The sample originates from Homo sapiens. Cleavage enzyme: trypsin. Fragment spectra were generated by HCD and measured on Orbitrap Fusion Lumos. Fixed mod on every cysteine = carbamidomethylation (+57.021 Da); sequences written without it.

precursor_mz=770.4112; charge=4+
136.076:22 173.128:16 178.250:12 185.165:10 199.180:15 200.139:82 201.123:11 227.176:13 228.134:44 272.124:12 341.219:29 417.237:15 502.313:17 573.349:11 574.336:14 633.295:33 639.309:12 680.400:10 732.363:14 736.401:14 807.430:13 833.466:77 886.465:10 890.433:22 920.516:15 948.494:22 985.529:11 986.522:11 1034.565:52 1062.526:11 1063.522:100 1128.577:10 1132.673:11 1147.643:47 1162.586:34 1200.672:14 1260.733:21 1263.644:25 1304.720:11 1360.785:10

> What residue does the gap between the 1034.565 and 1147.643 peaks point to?
The residue matching the gap of 113.078 is leucine or isoleucine (L/I), residue mass 113.084.

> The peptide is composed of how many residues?
The peptide has 28 residues.

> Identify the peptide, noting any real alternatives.
NIILEEGK(+8)EILVGDVGQTVDDPYATFVK(+8) (secure)

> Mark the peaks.
1063.522: y9, 200.139: a2, 833.466: y7, 1034.565: b9, 1147.643: b10, 228.134: b2, 1162.586: y10, 341.219: b3, 1263.644: y11, 948.494: y8, 136.076: imm. Y, 1260.733: b11, 502.313: y4, 173.128: int(TV-CO), 417.237: y7²⁺, 199.180: int(II-CO), 574.336: b10²⁺, 227.176: int(II), 272.124: int(VGD), 573.349: y5, 201.123: int(TV), 680.400: b12²⁺